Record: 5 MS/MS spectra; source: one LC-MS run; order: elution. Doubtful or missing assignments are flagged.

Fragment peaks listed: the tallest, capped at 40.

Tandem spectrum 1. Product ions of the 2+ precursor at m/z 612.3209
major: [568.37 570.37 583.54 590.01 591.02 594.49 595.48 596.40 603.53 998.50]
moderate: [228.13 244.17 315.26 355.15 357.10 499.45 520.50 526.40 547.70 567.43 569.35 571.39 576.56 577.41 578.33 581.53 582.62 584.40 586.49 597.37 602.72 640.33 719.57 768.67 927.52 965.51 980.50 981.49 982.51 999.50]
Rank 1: QLDRQ(+0.98)SPGPPK
How sure: outside chance
Not ruled out: Q(+0.98)LDRQSPGPPK - outside chance
Localization is not certain.
What each peak is, taking the likeliest candidate: 244.17 is y2, 357.10 is b3, 582.62 is y6, 603.53 is precursor-H2O^2, 965.51 is y9-NH3, 980.50 is b9, 982.51 is y9

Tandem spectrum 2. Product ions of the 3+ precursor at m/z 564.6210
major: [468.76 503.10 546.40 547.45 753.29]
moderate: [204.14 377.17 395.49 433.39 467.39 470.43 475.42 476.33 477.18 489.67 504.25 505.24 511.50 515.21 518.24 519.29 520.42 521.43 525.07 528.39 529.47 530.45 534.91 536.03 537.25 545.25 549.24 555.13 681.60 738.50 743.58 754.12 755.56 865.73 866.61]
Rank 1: no confident match

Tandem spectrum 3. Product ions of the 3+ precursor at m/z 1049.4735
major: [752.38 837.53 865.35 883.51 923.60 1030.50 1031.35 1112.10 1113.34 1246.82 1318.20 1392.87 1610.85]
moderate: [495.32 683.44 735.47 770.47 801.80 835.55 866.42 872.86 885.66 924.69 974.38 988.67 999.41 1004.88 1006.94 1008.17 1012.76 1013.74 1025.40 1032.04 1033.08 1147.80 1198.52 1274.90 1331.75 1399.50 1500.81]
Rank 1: ELLENPVQPINDMSYFGC(+57.02)LDSVM(+15.99)ENSK selected as M+1
How sure: uncertain
What each peak is: 872.86 is b15^2, 923.60 is b8, 924.69 is b8 13C, 974.38 is b17^2, 1006.94 is y17^2, 1112.10 is y19^2, 1198.52 is y10, 1399.50 is b24^2

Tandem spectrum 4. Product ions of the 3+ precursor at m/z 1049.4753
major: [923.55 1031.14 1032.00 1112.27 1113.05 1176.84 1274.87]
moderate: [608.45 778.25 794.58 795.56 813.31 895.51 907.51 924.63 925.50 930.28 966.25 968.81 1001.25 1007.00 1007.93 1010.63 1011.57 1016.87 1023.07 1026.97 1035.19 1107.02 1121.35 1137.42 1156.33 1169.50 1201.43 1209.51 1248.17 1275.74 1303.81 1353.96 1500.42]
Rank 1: ELLENPVQPINDM(+15.99)SYFGC(+57.02)LDSVMENSK selected as M+1
How sure: uncertain
What each peak is: 608.45 is y5, 794.58 is y7, 923.55 is b8, 924.63 is b8 13C, 1007.00 is y17^2, 1112.27 is y19^2, 1176.84 is b20^2

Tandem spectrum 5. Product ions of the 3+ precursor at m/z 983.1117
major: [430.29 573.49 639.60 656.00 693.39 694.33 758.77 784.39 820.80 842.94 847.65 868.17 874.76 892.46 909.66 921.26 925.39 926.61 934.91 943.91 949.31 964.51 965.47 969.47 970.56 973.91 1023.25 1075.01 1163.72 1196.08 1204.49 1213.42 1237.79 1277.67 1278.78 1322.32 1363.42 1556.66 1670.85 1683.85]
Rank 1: NEGEGAYEAELFVM(+15.99)IPEEADYVGIER selected as M+1
How sure: outside chance
Not ruled out: N(+0.98)EGEGAYEAELFVM(+15.99)IPEEADYVGIER - outside chance
A deamidated peptide is hard to tell from a heavier isotope of the unmodified one.
What each peak is, taking the likeliest candidate: 430.29 is b4, 573.49 is y5, 639.60 is y11^2, 892.46 is y15^2, 921.26 is b9, 949.31 is y16^2, 1163.72 is b11, 1277.67 is y11, 1278.78 is y11 13C, 1322.32 is b24^2, 1556.66 is b14

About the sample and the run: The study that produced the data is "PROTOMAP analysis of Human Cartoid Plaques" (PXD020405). Taxon: Homo sapiens. Sample conditions: material: carotid atherosclerotic plaque tissue; clinical group: carotid atherosclerosis; method: SDS-PAGE in-gel tryptic digest, label-free LC-MS/MS; fraction: gel band 3. Protein cleavage by trypsin. Tandem mass spectra were obtained by CID. Fragments were measured at unit resolution, so match them within 0.5 m/z.